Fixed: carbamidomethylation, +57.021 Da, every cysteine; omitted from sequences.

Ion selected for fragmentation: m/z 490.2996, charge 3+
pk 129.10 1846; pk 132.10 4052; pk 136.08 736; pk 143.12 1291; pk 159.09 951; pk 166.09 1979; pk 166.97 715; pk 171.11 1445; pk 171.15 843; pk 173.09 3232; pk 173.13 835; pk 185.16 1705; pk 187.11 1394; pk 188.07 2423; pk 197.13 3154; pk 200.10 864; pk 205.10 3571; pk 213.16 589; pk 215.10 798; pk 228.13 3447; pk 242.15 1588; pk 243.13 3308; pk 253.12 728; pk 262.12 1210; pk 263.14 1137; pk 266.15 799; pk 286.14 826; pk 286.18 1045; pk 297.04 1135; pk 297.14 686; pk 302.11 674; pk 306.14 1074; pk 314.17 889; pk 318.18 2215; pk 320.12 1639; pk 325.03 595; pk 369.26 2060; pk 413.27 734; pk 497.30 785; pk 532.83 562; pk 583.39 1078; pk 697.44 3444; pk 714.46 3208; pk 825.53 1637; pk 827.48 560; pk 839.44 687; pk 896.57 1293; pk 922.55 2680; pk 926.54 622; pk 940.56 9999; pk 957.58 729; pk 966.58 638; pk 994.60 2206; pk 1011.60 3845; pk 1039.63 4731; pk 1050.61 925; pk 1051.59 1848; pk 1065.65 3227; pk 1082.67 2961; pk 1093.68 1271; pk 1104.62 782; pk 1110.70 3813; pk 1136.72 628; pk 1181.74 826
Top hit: IVRITNKDVVAQL
Confidence in the match: 0.99
Other possibilities: nothing close
Mods: none; Formula: C65H117N19O19; Precursor error: -0.2 ppm; Source protein: Large ribosomal subunit protein uL18 (rpl-5, P49405); Taxon: Caenorhabditis elegans; Measured neutral mass: 1467.877 Da
Fragment ions:
b8 940.56
b9 1039.63
y1 132.10
b6 697.44
y2-NH3 243.13
b8-H2O 922.55
b3 369.26
a2 185.16
b7 825.53
y2-H2O 242.15
b5 583.39
y3-NH3 314.17
b7²⁺ 413.27
b2 213.16

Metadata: Organism: Caenorhabditis elegans. The sample: strain: syp-4::ha(ie29); gfp::cosa-1(meIs8); genotype: HA-tagged SYP-4, GFP-tagged COSA-1; material: meiotic nuclei from germline; time: young adult (48 hours after L1); medium: peptone-enriched nematode growth medium with E. coli OP50; treatment: bait: anti-HA antibody (SYP-4::HA); extract: anti-HA immunoprecipitation, in-gel digestion. For digestion, chymotrypsin was used.